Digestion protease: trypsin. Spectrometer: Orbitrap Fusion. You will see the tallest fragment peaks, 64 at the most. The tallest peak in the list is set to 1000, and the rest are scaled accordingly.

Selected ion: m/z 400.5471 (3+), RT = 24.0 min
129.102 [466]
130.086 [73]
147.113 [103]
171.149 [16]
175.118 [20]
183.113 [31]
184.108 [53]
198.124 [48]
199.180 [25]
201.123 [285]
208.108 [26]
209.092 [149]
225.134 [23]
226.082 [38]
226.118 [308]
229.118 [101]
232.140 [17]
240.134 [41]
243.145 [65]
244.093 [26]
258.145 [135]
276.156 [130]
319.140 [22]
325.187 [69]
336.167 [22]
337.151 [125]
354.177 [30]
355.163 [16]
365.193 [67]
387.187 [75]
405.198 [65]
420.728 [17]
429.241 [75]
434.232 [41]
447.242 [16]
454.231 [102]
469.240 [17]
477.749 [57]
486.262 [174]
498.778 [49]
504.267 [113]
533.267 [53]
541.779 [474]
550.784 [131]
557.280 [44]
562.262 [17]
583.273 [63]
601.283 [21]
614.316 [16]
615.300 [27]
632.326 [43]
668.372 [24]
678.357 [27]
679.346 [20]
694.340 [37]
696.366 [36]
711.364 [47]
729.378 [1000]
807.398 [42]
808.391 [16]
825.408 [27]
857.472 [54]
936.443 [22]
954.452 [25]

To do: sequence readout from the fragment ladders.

Converting the precursor at m/z 400.5471 (3+) to neutral mass gives 1198.619 Da.

We read the y series from the C-terminus, starting from water plus a proton (19.018):
y1 147.113: +128.095 = K
y2 276.156: +129.043 = E
y3 405.198: +129.042 = E
y4 504.267: +99.069 = V
y5 632.326: +128.059 = Q
y6 729.378: +97.052 = P
y7 857.472: +128.094 = K
Beyond the last y ion, up to the whole peptide (MH+): 342.15 = a gap (residues unknown)

The b series is read from the N-terminus and starts from a proton (1.007):
b2 229.118: +228.111 = a gap that could be D + L/I, or E + V, or M + P
b? 696.366: +467.248 = a gap (residues unknown)

Joining the ladders at b 229.118 and y 857.472: 114.04 = N

The steps fix <228.111>NKPQVEEK, where a mass stands for residues that they leave open.

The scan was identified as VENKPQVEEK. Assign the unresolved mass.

228.111 = VE (calculated 228.111)
Total: 1198.619 Da calculated, 1198.619 Da from the precursor.

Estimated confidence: 99%
Fragment ions:
y1-H2O	129.102
y1-NH3	130.086
y1	147.113
internal PQ-CO	198.124
a2	201.123
internal EN-H2O	226.082
internal PQ	226.118
b2	229.118
internal NK	243.145
internal EN	244.093
y2-H2O	258.145
y2	276.156
internal PQV	325.187
y6²⁺	365.193
y3-H2O	387.187
y3	405.198
y7-NH3²⁺	420.728
y7²⁺	429.241
b4-NH3	454.231
internal ENKP	469.240
y8-NH3²⁺	477.749
y8²⁺	486.262
y4	504.267
y9-H2O²⁺	541.779
y9²⁺	550.784
internal PQVEE	583.273
y5-H2O	614.316
y5-NH3	615.300
y5	632.326
a6	668.372
b6-H2O	678.357
b6-NH3	679.346
b6	696.366
y6-H2O	711.364
y6	729.378
y7	857.472